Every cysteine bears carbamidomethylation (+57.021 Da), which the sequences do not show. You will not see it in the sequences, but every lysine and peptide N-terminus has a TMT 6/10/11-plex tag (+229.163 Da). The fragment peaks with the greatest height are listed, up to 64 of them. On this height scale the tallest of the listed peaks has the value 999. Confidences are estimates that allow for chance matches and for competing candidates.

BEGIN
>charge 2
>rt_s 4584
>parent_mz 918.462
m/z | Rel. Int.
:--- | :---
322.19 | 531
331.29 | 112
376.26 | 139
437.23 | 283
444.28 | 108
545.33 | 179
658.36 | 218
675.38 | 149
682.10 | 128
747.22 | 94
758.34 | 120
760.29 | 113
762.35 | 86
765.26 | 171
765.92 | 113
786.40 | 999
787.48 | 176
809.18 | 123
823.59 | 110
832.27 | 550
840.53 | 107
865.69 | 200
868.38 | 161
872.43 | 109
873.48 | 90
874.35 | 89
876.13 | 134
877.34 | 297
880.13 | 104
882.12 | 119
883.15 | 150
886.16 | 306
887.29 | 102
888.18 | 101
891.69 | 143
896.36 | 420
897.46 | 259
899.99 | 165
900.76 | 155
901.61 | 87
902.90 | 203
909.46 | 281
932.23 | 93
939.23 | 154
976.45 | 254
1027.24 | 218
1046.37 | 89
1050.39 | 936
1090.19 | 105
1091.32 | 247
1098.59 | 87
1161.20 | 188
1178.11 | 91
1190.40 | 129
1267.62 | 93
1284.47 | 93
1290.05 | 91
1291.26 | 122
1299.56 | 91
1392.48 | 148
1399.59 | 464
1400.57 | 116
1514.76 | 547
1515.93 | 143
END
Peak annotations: b5 = 786.40, y9 = 1050.39, b12 = 1514.76, y2 = 322.19, b11 = 1399.59, y7 = 896.36, y3 = 437.23, parent-H2O++ = 909.46, y7 isotope = 897.46, b4 = 658.36, b3 = 545.33, b5 isotope = 787.48, y12 = 1392.48, b12 isotope = 1515.93, y6 = 809.18, b11 isotope = 1400.57, b1 = 331.29, b2 = 444.28, b10-NH3 = 1267.62
Call: TITLQPGSPCN[Deamidated]DFR [0.99]
Mods: deamidation on N11 | Explained intensity: 48% | Bond coverage: 9 of 13 | Source protein: Disintegrin and metalloproteinase domain-containing protein 10 (ADAM10, O14672) | Residues: 623-636 | Protein's organism: Homo sapiens | Measured neutral mass: 1834.909 Da

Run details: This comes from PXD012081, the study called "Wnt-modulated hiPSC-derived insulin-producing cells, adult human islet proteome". Sample: Homo sapiens. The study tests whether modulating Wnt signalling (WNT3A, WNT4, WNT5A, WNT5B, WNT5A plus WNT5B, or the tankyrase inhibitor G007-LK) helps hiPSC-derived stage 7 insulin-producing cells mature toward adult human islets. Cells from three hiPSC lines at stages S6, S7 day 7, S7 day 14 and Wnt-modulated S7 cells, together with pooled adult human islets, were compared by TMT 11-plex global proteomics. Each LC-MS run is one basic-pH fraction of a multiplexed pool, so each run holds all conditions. Cells and islets lysed, FASP digestion, TMT 11-plex labelling, offline basic pH reversed-phase fractionation into 12 fractions; nanoLC (Accucore C18, 2.5 h gradient) on Orbitrap Fusion with multi-notch SPS-MS3 quantification. The sample: run type: fraction series; material: hiPSC-derived pancreatic endocrine cells and adult pancreatic islets (mixed in TMT pool); extract: basic pH reversed-phase peptide fraction. Proteins were subjected to digestion with trypsin. The measurements used Orbitrap Fusion as the mass spectrometer and CID for fragmentation. Fragment tolerance: 0.5 m/z.